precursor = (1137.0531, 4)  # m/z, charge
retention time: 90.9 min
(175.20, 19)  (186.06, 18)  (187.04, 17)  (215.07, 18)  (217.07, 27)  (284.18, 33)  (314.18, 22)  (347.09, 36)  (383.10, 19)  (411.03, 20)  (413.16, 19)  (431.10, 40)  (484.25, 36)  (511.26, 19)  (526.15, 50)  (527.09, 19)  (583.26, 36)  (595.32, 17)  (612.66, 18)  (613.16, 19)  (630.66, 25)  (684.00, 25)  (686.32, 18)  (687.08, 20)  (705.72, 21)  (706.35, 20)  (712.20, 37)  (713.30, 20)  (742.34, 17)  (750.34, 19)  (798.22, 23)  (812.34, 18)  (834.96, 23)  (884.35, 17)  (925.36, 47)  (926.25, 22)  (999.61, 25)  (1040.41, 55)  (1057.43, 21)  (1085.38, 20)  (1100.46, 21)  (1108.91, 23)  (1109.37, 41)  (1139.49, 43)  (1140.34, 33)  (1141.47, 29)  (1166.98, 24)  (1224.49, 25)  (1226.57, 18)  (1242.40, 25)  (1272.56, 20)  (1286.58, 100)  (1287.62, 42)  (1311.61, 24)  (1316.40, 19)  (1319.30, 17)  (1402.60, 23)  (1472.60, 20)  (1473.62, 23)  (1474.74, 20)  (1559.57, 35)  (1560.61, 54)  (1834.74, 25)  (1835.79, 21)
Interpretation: DTLTISGKPEVTC[+57.0215]VVVDVGQDDPE[+57.0215]VQFSWFVDNVEVHTAR
P(correct): 0.50
Could also be: DTLTISGKPEVTC[+57.0215]VVVDVGQDD[+57.0215]PEVQFSWFVDNVEVHTAR (0.10); DTLTISGKPEVTC[+57.0215]VVVDVGQD[+57.0215]DPEVQFSWFVDNVEVHTAR (0.05); DTLTISGKPEVTC[+57.0215]VVVD[+57.0215]VGQDDPEVQFSWFVDNVEVHTAR (0.05)
Positional isomers that this scan does not fully resolve.
Annotated peaks (first sequence): y3 = 347.09 | y4 = 484.25 | y5 = 583.26 | y6 = 712.20 | y8 = 925.36 | y9 = 1040.41 | y10 = 1139.49 | y11 = 1286.58 | y12 = 1472.60 | y13 = 1559.57 | y15 = 1834.74 | y18++ = 1108.91 | y19++ = 1166.98 | y22++ = 1316.40 | b2 = 217.07 | b4 = 431.10 | b13 = 1402.60 | b4-H2O = 413.16 | b5-H2O = 526.15 | y20++ or b12-H2O = 1224.49 | a14 or y25++ = 1473.62 | b5-H2O isotope = 527.09 | y6 isotope = 713.30 | y8 isotope = 926.25 | y10 isotope = 1140.34 | y11 isotope = 1287.62 | y15 isotope = 1835.79

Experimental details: Digest: trypsin. Fragmentation: HCD. Fragment m/z values are accurate only to about 0.5.